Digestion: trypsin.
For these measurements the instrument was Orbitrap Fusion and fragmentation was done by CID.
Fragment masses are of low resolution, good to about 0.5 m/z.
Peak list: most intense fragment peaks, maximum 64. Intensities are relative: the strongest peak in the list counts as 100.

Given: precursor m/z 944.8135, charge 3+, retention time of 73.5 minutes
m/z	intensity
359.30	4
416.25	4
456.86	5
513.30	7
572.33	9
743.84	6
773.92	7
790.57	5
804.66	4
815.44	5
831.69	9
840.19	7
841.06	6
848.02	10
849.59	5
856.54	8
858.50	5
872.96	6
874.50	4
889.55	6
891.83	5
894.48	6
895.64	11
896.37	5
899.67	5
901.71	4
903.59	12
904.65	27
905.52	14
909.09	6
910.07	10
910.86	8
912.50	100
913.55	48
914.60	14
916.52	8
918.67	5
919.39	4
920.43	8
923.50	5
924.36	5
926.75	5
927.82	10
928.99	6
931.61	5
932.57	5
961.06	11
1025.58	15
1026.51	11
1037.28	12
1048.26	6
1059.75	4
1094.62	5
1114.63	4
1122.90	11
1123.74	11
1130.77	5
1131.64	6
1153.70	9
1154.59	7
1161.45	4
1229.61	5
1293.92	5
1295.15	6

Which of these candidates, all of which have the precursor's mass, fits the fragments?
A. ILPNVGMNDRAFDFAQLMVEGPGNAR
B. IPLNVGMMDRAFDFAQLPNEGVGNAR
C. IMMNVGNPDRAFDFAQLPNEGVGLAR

Answer: C (IMMNVGNPDRAFDFAQLPNEGVGLAR).

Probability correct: 0.99
Ions assigned:
359.30 y3
416.25 y4
572.33 y6
815.44 y8
912.50 y9
1025.58 y10
1153.70 y11
743.84 y14 2+
1037.28 y19 2+
1122.90 y21 2+
904.65 b16 2+
961.06 b17 2+
894.48 y9-H2O
913.55 y9 13C
1026.51 y10 13C
1154.59 y11 13C